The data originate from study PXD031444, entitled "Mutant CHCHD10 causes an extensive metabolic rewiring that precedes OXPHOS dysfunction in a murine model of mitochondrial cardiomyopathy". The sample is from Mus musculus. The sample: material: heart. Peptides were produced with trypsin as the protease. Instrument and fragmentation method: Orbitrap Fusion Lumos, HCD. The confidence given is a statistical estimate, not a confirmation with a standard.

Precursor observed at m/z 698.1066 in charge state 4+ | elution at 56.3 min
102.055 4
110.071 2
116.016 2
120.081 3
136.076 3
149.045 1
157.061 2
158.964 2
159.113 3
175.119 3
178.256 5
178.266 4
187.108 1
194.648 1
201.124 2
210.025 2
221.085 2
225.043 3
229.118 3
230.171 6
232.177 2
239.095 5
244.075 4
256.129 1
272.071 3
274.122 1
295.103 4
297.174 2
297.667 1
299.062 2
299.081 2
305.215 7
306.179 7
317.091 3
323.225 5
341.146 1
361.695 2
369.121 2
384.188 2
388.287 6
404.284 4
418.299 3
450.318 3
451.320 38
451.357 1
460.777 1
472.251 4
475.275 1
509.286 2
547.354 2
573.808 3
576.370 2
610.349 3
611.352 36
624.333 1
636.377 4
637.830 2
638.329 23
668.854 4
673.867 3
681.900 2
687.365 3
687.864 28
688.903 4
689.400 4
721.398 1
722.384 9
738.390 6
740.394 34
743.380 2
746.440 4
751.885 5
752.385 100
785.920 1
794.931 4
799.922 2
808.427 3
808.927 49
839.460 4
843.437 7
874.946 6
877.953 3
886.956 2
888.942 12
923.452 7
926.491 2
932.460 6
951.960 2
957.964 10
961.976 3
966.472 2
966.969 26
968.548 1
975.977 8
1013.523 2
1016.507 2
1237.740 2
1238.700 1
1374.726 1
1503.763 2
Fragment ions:
m/z 451.320: y1 +K(+304.21)
m/z 611.352: y2 +C(+57.02)
m/z 306.179: y2++
m/z 740.394: y3 +E
m/z 839.460: y4 +V
m/z 926.491: y5 +S
m/z 1013.523: y6 +S
m/z 404.284: b1 +(+304.21)-V
m/z 746.440: b4 +LND
m/z 509.286: b6++ +RD
m/z 573.808: b7++ +E
m/z 638.329: b8++ +E
m/z 1374.726: b9 +V
m/z 687.864: b9++
m/z 1503.763: b10 +E
m/z 752.385: b10++
m/z 808.927: b11++ +L
m/z 888.942: b12++ +C(+57.02)
m/z 932.460: b13++ +S
m/z 975.977: b14++ +S
m/z 297.667: y2-NH3++
m/z 722.384: y3-H2O
m/z 361.695: y3-H2O++
m/z 743.380: b10-H2O++
m/z 799.922: b11-H2O++
m/z 923.452: b13-H2O++
m/z 966.969: b14-H2O++
m/z 1016.507: b15-H2O++
m/z 159.113: internal SV-CO
m/z 187.108: internal SV
m/z 201.124: internal EV-CO
m/z 229.118: internal EV
m/z 274.122: internal LC(+57.02)
m/z 102.055: E immonium
m/z 305.215: intact tag
Candidates:
#1 (+304.21)-VLNDRDEEVELC(+57.02)SSVEC(+57.02)K(+304.21) (prob. 99%)
Mods: a TMTpro tag on the N-terminus, carbamidomethylation on C12, carbamidomethylation on C17 and a TMTpro tag on K18 | Chemical formula: C103[13C]14H195N27[15N]4O42S2 | Monoisotopic mass: 2788.3868 Da | Backbone bonds with an ion: 14 of 17 | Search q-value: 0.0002 | Source protein: Clustered mitochondria protein homolog (Cluh, Q5SW19) | Location: 535-552 | Neutral mass: 2788.397 Da | Order not shown by the fragments: L2-D4, R5-D6